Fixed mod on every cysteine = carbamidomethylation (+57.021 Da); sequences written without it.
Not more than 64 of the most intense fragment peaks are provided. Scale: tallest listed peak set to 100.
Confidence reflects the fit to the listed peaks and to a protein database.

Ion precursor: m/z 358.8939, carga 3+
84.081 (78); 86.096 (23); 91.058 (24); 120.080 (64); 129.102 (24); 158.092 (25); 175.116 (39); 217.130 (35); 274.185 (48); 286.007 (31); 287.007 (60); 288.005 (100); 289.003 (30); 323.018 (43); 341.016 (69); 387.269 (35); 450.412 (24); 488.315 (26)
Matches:
* KIPFTTLVR [confident, 99%]
Modifications: none; Precursor mass error: +0.1 ppm; Matched intensity: 43%; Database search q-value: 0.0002; Observed mass: 1073.660 Da
Annotation: 175.12 = y1, 274.19 = y2, 387.27 = y3, 488.32 = y4, 158.09 = y1-NH3, 84.08 = K-NH3 immonium, 86.10 = L/I immonium, 120.08 = F immonium

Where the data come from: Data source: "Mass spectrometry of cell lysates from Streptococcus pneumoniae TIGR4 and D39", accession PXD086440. The study covers Streptococcus pneumoniae TIGR4 and Streptococcus pneumoniae D39. Enzyme used for proteolysis: trypsin. Acquired on Q Exactive HF.